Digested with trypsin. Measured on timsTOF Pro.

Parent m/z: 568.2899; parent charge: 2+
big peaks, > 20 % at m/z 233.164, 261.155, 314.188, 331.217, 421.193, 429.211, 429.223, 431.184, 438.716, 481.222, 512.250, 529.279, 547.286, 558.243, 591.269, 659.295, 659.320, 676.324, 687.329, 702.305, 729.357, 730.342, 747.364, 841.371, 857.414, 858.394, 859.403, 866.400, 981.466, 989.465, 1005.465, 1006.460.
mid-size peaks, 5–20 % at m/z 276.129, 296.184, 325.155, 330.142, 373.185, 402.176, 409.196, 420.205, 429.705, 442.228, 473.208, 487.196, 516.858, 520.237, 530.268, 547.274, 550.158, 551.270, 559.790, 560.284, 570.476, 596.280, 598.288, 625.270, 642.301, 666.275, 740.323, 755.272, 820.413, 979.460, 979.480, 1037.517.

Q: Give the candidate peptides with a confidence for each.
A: LFQAETDRR
Posterior probability: 99%

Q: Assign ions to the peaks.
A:
233.164: a2
261.155: b2
314.188: y2-NH3
331.217: y2
429.211: y7-H2O++
429.705: y7-NH3++
529.279: y4-H2O
547.286: y4
659.295: y5-NH3
676.324: y5
729.357: y6-H2O
730.342: y6-NH3
747.364: y6
857.414: y7-H2O
858.394: y7-NH3
1005.465: y8-NH3
1006.460: y8-NH3 iso1

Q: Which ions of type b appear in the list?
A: b2.

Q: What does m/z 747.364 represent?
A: Peak at m/z 747.364, assigned y6: the last 6 residues (AETDRR), charge 1+.